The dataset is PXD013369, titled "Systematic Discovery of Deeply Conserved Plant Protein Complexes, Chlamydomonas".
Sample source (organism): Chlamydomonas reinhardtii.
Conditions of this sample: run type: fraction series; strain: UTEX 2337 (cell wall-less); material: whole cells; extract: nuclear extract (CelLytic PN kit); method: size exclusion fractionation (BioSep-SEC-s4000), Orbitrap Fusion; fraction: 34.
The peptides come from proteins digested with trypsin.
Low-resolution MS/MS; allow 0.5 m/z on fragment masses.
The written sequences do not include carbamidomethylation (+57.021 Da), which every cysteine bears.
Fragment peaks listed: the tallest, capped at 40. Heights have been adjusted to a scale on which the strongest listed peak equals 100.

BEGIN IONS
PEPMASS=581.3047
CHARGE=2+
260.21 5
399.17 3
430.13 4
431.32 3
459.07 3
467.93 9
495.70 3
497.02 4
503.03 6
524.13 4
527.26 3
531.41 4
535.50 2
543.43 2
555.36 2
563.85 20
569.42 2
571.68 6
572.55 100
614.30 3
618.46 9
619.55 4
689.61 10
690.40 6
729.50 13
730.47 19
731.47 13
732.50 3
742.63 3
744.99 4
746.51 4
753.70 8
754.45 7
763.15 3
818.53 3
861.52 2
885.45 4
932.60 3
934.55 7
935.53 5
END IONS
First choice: QTADQSSAILK - high, 99%
Mods: none | Precursor mass error: -7.6 ppm | Explained intensity: 50% | From protein: RRM domain-containing protein (CHLRE_04g219950v5, A0A2K3DU90) | Taxon: Chlamydomonas reinhardtii | Neutral mass: 1160.595 Da
What each peak is: 260.21 (y2); 531.41 (y5); 618.46 (y6); 746.51 (y7); 861.52 (y8); 932.60 (y9); 729.50 (y7-NH3); 399.17 (b4-NH3); 527.26 (b5-NH3); 614.30 (b6-NH3); 885.45 (b9-NH3); 572.55 (precursor-H2O 2+); 619.55 (y6 iso1)